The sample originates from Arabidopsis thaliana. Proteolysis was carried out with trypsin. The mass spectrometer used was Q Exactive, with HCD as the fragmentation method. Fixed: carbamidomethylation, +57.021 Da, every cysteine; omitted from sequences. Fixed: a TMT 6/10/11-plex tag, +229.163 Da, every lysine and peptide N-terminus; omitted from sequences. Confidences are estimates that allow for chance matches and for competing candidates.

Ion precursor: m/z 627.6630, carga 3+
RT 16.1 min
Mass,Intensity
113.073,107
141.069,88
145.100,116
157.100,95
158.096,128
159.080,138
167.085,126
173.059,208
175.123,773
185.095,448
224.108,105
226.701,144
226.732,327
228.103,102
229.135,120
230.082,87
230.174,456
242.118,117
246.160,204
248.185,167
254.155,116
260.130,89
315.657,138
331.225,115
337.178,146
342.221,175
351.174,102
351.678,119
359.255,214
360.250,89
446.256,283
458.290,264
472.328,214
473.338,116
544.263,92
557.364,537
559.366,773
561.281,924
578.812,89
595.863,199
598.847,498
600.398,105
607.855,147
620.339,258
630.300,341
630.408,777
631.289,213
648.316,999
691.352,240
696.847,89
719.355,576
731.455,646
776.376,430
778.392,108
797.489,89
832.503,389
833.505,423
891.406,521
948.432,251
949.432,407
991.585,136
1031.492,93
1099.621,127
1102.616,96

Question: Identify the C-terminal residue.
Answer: R, arginine.

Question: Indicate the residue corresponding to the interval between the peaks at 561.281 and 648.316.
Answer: Between the peaks lies a gap of 87.035, matching serine (S), for which the residue mass is 87.032.

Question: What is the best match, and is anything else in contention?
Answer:
* TN[+0.9840]DSAGDGTTTASILAR [99%]

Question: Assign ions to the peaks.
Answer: internal SA-H2O (141.07); y1-NH3 (158.10); internal SA (159.08); internal GD (173.06); y1 (175.12); y2-NH3 (229.14); internal GDG (230.08); intact tag (230.17); internal GTT-H2O (242.12); y2 (246.16); internal GTT (260.13); b1 (331.23); y3-NH3 (342.22); b2 (446.26); y4 (472.33); y4 13C (473.34); b3-NH3 (544.26); y5 (559.37); b3 (561.28); b4-H2O (630.30); y6 (630.41); b4-NH3 (631.29); b4 (648.32); a5 (691.35); b5 (719.36); y7 (731.46); b6 (776.38); y8 (832.50); b7 (891.41); b8 (948.43)